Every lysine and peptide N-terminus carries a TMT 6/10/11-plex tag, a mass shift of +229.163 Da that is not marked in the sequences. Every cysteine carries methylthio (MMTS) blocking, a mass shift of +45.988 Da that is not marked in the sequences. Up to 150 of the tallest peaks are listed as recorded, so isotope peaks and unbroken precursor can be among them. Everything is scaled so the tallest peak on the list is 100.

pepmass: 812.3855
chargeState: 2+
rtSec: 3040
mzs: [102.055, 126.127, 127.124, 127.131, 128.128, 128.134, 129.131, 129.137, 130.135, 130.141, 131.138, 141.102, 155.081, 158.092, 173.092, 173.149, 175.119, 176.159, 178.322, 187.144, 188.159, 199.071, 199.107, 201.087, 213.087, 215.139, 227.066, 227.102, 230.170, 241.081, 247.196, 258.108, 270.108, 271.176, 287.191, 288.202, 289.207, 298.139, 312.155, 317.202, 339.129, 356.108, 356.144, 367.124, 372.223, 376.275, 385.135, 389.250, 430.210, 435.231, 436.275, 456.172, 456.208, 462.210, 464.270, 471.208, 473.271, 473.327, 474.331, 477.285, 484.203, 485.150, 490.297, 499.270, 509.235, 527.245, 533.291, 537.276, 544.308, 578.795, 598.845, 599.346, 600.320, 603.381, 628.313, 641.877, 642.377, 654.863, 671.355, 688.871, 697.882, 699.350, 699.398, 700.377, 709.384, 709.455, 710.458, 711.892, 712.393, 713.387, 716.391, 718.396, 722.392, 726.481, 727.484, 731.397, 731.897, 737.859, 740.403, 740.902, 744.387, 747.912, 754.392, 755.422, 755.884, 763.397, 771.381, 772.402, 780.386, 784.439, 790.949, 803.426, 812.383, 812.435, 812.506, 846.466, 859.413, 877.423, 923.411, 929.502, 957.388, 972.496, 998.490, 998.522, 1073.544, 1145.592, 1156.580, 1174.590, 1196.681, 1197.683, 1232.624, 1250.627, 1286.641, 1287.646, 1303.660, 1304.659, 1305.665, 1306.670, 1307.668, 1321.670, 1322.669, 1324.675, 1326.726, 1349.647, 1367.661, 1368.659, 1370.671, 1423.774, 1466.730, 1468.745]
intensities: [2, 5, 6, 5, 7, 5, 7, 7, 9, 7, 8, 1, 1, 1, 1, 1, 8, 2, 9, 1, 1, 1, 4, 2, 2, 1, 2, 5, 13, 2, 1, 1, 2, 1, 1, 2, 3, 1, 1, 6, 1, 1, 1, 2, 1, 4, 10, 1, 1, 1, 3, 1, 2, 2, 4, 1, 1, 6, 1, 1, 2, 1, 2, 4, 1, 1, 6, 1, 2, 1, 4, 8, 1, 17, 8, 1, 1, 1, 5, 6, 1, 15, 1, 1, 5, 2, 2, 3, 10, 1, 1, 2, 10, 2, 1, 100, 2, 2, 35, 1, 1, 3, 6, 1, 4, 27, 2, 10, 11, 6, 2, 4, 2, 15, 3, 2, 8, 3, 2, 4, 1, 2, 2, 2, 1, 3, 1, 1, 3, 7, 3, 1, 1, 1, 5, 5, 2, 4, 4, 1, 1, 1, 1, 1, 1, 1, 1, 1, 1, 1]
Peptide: SFS[Phospho]M[Oxidation]QDLTTIR 99%
Modifications: phosphorylation on S3 and oxidation on M4
Monoisotopic mass: 1622.7578 Da
Error: -0.8 ppm
Cleavages seen: 8 of 10
Order taken from the database: S3-M4, Q5-D6
Marked peaks:
ion	m/z
y1	175.119
y2	288.202
y3	389.250
y4	490.297
y5	603.381
y7	846.466
b1	317.202
b2	464.270
y1-NH3	158.092
y2-NH3	271.176
y3-NH3	372.223
y4-NH3	473.271
y8-CH4SO	929.502
b3-H3PO4	533.291
b6-H3PO4	923.411
b6-CH4SO	957.388
a1	289.207
a2	436.275
parent-H3PO4^2	763.397
parent-CH4SO^2	780.386
parent^2	812.383
cleaved tag	230.170
tag reporter	126.127
tag reporter	127.124
tag reporter	127.131
tag reporter	128.128
tag reporter	128.134
tag reporter	129.131
tag reporter	129.137
tag reporter	130.135
tag reporter	130.141
tag reporter	131.138

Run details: Source organism: Mus musculus. Recorded for this sample: strain: C57BL/6J; material: quadriceps muscle; extract: TiO2 phosphopeptide enrichment (acetyl-lysine flow-through); sex: female; mixed groups: young, aged, aged + Corylin, pooled reference. The peptides result from digestion with trypsin. The mass spectrometer was Orbitrap Fusion Lumos.